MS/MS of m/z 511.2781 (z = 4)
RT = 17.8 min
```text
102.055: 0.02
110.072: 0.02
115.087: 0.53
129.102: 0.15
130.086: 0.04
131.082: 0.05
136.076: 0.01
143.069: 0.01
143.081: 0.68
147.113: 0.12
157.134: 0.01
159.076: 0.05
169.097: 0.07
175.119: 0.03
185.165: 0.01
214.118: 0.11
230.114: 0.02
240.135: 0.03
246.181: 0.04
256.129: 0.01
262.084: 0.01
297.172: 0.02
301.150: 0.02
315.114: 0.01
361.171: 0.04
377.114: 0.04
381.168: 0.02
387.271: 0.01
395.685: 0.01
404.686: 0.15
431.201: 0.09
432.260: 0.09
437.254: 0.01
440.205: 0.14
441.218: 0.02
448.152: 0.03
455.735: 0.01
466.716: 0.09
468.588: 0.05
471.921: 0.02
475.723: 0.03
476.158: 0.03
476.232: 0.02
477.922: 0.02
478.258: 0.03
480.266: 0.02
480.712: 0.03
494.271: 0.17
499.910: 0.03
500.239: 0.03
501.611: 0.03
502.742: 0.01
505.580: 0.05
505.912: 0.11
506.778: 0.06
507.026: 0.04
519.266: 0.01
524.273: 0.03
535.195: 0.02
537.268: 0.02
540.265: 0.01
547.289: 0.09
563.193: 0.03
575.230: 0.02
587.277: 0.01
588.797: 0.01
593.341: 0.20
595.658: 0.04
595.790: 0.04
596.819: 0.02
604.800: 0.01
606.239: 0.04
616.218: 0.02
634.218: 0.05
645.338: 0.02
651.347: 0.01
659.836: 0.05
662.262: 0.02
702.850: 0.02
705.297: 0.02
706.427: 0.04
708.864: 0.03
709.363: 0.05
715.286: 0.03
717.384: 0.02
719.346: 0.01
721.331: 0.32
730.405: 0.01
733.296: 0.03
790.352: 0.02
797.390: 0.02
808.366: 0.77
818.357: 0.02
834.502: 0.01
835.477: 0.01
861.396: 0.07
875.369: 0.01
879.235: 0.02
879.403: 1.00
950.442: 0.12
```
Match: EKAAHKQNWDKIVGVYR
How sure: 90%
Calculated mass: 2041.0857 Da; Precursor error: -1.2 ppm; Share of listed intensity explained: 13%; Cleavages seen: 9 of 16; Protein's organism: Akkermansia muciniphila; Observed mass: 2041.083 Da
Interpreted peaks:
175.119: y1
437.254: y3
494.271: y4
593.341: y5
297.172: y5^2
706.427: y6
595.658: y15^3
537.268: b5
547.289: b9^2
604.800: b10^2
240.135: b2-H2O
519.266: b5-H2O
595.790: b10-H2O^2
659.836: b11-H2O^2
102.055: a1
506.778: precursor-H2O^4
507.026: precursor-NH3^4
110.072: H immonium
136.076: Y immonium

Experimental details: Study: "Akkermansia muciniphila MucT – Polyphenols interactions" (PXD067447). The specimen is from Akkermansia muciniphila ATCC BAA-835. Sample conditions: strain: MucT (ATCC BAA-835); material: cells; medium: basal medium; treatment: vehicle control; time: 21 h. Protein cleavage by trypsin. The peptide ions were fragmented by HCD; the mass spectrometer was Orbitrap Exploris 480.